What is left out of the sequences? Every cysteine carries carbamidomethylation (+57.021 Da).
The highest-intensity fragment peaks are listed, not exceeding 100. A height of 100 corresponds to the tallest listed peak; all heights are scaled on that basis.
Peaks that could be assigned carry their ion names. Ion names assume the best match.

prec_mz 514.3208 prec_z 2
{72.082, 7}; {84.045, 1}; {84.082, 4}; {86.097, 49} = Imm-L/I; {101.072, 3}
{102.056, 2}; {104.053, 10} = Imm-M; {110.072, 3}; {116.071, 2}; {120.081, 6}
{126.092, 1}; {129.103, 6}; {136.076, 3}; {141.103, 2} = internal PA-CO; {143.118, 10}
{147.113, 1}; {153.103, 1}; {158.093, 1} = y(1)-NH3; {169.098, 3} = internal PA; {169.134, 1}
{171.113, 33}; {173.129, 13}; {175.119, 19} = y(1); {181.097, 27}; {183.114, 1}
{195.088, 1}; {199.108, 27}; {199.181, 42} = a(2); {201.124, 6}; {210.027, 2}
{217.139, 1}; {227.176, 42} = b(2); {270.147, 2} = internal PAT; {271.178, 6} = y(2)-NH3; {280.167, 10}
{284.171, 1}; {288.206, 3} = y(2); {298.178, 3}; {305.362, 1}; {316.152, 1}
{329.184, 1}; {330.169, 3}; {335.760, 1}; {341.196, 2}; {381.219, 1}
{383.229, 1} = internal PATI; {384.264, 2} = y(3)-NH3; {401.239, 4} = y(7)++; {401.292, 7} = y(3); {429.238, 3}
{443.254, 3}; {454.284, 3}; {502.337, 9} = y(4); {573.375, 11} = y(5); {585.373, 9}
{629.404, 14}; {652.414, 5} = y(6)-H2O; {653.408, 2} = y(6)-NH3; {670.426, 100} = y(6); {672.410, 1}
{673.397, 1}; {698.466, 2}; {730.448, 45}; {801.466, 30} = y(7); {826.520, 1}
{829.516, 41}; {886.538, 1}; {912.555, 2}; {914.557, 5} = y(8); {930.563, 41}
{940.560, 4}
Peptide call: ILMPATIIR
ID confidence: 0.99
Modifications: none
Elemental formula: C47H86N12O11S
Monoisotopic mass: 1026.6260 Da
Error: +1.0 ppm
Share of listed intensity explained: 50%
Bonds covered: 8 of 8
From protein: biotin synthase (BJF96_g5805, A0A2J8DK11)
Residues whose order the peaks leave open: none

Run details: Sample organism: Verticillium dahliae JR2. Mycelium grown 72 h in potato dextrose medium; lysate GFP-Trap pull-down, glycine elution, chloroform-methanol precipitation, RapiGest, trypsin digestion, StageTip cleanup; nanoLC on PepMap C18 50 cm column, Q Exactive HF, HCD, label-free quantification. Experimental condition: strain: JR2; material: mycelium; medium: potato dextrose medium; time: 72 h growth; extract: GFP-Trap affinity pull-down. The peptides result from digestion with trypsin. Acquired on Q Exactive HF. Processing: isotope clusters collapsed and converted to charge 1; other peaks left as measured.